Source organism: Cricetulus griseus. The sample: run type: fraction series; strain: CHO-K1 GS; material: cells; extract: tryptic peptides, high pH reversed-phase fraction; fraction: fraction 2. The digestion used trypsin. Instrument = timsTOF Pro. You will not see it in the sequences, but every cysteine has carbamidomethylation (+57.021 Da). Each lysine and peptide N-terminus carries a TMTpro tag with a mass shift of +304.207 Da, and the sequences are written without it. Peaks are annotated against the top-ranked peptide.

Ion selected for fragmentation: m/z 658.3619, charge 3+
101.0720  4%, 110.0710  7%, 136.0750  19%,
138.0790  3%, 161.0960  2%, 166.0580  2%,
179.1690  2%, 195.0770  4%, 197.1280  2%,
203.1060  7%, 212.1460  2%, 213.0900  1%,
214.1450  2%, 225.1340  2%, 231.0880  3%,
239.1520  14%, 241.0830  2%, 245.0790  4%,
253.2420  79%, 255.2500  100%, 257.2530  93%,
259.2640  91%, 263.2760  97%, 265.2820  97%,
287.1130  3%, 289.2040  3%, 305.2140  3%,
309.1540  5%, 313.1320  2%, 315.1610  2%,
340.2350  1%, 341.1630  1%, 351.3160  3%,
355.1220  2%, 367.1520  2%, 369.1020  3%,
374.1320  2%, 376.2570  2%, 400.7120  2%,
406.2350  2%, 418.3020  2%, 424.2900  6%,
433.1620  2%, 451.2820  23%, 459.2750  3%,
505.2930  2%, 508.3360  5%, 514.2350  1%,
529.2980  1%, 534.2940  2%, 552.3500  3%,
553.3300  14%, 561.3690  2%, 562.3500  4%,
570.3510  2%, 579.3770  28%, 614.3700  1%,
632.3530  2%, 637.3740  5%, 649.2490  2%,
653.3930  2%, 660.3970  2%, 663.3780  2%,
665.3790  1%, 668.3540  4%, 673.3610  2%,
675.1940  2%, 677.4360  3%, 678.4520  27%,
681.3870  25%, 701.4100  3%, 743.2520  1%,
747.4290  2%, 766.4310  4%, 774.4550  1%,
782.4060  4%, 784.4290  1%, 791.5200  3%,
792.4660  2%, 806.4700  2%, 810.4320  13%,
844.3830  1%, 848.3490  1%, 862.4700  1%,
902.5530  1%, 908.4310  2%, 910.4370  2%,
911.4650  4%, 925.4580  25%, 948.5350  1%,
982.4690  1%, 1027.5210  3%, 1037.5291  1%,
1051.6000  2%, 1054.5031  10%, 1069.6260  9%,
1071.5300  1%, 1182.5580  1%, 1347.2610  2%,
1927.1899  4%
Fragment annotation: 579.3770 y2 +QK, 678.4520 y3 +V, 553.3300 b2 +FT, 681.3870 b3 +Q, 810.4320 b4 +E, 925.4580 b5 +D, 1054.5031 b6 +E, 1182.5580 b7 +Q, 561.3690 y2-H2O, 562.3500 y2-NH3, 902.5530 y5-NH3, 663.3780 b3-H2O, 908.4310 b5-NH3, 424.2900 a1, 653.3930 a3, 101.0720 immonium Q, 305.2140 intact tag
Candidate peptides:
1) FTQEDEQLVQK | near certain
Modifications: only the fixed ones; Chemical formula: C75[13C]14H143N17[15N]4O28; Monoisotopic mass: 1972.0763 Da; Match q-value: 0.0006; Residues whose order the peaks leave open: F1-T2, Q10-K11